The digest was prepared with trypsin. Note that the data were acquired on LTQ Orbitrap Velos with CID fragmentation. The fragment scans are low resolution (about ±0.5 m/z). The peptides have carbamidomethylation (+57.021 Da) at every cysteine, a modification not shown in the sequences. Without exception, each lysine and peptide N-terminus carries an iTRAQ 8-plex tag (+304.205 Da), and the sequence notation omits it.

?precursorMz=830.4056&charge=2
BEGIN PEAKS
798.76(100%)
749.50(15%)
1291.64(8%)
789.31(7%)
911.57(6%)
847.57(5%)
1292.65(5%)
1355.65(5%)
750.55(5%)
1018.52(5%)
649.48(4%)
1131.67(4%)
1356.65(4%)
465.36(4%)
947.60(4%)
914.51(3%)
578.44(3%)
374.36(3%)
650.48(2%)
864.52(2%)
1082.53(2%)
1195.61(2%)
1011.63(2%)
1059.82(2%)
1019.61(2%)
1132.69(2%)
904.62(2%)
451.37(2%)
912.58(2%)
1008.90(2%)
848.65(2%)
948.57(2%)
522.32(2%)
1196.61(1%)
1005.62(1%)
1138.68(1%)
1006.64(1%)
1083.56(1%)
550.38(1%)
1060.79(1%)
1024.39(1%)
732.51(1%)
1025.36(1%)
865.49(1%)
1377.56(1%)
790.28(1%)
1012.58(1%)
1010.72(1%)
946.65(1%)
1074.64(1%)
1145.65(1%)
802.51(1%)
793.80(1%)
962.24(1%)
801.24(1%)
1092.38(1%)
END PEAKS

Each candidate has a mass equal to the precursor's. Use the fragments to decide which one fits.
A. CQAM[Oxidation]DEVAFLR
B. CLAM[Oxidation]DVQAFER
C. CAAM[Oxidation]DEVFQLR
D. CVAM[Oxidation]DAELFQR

B, which is CLAM[Oxidation]DVQAFER. Matches among the b and y ions: 2 for A, 15 for B, 2 for C and 3 for D.

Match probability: 0.99
What each peak is:
451.37: y3 +FER
749.50: y6 +VQA
864.52: y7 +D
1011.63: y8 +M[Oxidation]
1082.53: y9 +A
1195.61: y10 +L
465.36: b1 +C
578.44: b2 +L
649.48: b3 +A
911.57: b5 +M[Oxidation]D
1138.68: b7 +VQ
847.57: y7-NH3
750.55: y6 iso1
848.65: y7-NH3 iso1
865.49: y7 iso1
912.58: b5 iso1
1012.58: y8 iso1
1083.56: y9 iso1
1196.61: y10 iso1